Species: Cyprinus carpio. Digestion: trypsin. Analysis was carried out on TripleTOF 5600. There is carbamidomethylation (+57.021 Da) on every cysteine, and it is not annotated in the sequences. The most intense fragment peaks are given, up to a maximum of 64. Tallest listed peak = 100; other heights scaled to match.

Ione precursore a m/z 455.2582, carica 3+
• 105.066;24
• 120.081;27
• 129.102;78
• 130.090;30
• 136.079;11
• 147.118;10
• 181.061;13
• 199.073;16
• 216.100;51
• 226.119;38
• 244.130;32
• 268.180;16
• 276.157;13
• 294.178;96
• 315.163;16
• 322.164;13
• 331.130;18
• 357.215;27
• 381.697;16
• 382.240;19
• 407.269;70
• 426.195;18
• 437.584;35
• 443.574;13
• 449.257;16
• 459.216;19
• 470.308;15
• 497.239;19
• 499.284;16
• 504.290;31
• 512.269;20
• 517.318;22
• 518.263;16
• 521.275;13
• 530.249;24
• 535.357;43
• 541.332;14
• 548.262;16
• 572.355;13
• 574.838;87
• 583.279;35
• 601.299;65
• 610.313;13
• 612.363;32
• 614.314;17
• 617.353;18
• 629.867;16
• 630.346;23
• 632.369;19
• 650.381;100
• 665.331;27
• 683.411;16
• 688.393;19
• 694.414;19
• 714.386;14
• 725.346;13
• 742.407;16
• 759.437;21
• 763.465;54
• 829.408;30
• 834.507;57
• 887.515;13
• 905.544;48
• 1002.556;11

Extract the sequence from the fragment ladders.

The 3+ precursor at m/z 455.2582 corresponds to a neutral mass of 1362.753 Da.

Beginning at water plus a proton (19.018), read the y ions from the C-terminus:
y2 294.178: +275.160 = maybe F + K; order not shown
y3 407.269: +113.091 = L/I
y4 535.357: +128.088 = K
y5 650.381: +115.024 = D
y6 763.465: +113.084 = L/I
y7 834.507: +71.042 = A
y8 905.544: +71.037 = A
Last y ion to MH+: 458.22 = a gap, not read here

b fragments, read from the N-terminus, starting with one proton (1.007):
b2 216.100: +215.093 = maybe N + T, or Q + S; order not shown
b3 331.130: +115.030 = D
b4 459.216: +128.086 = K
b5 530.249: +71.033 = A
b6 601.299: +71.050 = A
b7 714.386: +113.087 = L/I
b8 829.408: +115.022 = D

Together the steps give <gap 215.093>DKAALDKL<gap 275.160>, with each open stretch written as its mass. Each L may be isoleucine.

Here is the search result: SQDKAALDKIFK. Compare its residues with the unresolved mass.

SQ accounts for the 215.093 gap (calc. 215.091).
FK accounts for the 275.160 gap (calc. 275.163).
Peptide mass: 1362.751 Da (calculated).

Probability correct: 99%
Ions assigned: immonium F (120.081), y1-H2O (129.102), b2-NH3 (199.073), b2 (216.100), int(DK) (244.130), y4^2 (268.180), y2 (294.178), int(DKA) (315.163), b3 (331.130), int(LDK) (357.215), y6^2 (382.240), y3 (407.269), precursor-H2O^3 (449.257), b4 (459.216), y9^2 (517.318), b5 (530.249), y4 (535.357), y10^2 (574.838), b6-H2O (583.279), b6 (601.299), y11-H2O^2 (629.867), y11-NH3^2 (630.346), y5-H2O (632.369), y5 (650.381), b7 (714.386), y6 (763.465), b8 (829.408), y7 (834.507), y8 (905.544)